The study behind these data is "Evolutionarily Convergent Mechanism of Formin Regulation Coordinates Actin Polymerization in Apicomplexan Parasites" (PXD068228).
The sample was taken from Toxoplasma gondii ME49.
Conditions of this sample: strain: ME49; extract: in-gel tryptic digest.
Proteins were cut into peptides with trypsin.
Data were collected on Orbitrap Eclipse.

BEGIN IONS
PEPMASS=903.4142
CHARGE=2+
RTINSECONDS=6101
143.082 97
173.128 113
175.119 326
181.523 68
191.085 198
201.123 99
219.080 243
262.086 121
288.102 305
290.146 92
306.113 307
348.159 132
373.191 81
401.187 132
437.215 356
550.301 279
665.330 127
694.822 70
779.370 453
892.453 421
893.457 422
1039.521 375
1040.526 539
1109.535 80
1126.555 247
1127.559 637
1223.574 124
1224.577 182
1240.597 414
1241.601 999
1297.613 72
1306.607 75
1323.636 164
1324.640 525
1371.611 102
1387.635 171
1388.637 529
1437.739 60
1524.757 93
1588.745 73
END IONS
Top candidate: SMSIM[Oxidation]NSFINDIFDR
Estimated confidence: 99%
Also possible: n/a
Mods: oxidation on M5
Precursor mass error: +0.8 ppm
Backbone bonds with an ion: 13 of 14
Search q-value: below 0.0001
Source protein: Histone H2B (TGME49_209910, A0A125YMF5)
Protein positions: 55-69
Protein's organism: Toxoplasma gondii
Observed mass: 1804.814 Da
Order not shown by the fragments: S1-M2
Labelled peaks: 779.37 -> y(6), 893.46 -> y(7) M+1, 892.45 -> y(7), 1240.60 -> y(10), 1039.52 -> y(8), 437.22 -> y(3), 175.12 -> y(1), 306.11 -> b(3), 288.10 -> b(3)-H2O, 550.30 -> y(4), 1126.56 -> y(9), 219.08 -> b(2), 191.09 -> a(2), 1224.58 -> y(10)-NH3 M+1, 1387.64 -> y(11), 1323.64 -> y(11)-CH4SO, 401.19 -> b(4)-H2O, 348.16 -> int(SIM[Oxidation]), 665.33 -> y(5), 1223.57 -> y(10)-NH3, 262.09 -> int(M[Oxidation]N), 173.13 -> int(SI-CO), 201.12 -> int(SI), 290.15 -> y(2), 1109.54 -> y(9)-NH3